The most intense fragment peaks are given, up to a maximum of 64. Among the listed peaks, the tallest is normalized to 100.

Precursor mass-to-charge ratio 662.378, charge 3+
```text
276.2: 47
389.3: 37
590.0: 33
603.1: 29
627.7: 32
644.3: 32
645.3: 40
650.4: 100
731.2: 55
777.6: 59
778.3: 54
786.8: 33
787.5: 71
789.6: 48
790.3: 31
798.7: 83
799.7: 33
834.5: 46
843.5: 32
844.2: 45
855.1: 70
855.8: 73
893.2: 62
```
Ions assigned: y2 = 276.2, y3 = 389.3, y5 = 603.1, y6 = 731.2, y16++ = 786.8, y17++ = 843.5, y18++ = 893.2, b14++ = 627.7, b17++ = 798.7, b18++ = 855.8
Interpretation: ISVIGAGNVGMAIAQTILTR
Confidence in the match: strong, 90%
Not ruled out: none in contention
Modified residues: none; Elemental formula: C86H153N25O26S; Monoisotopic mass: 1984.1139 Da; Share of listed intensity explained: 42%; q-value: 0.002; Observed mass: 1984.112 Da

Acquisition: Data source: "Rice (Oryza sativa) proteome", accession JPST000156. The sample under study is from Oryza sativa. Sample details: material: undifferentiated cultured cells; extract: tryptic digest. Peptides were generated by digestion with trypsin. Instrument used: LTQ Orbitrap. Fragment m/z values are accurate only to about 0.5.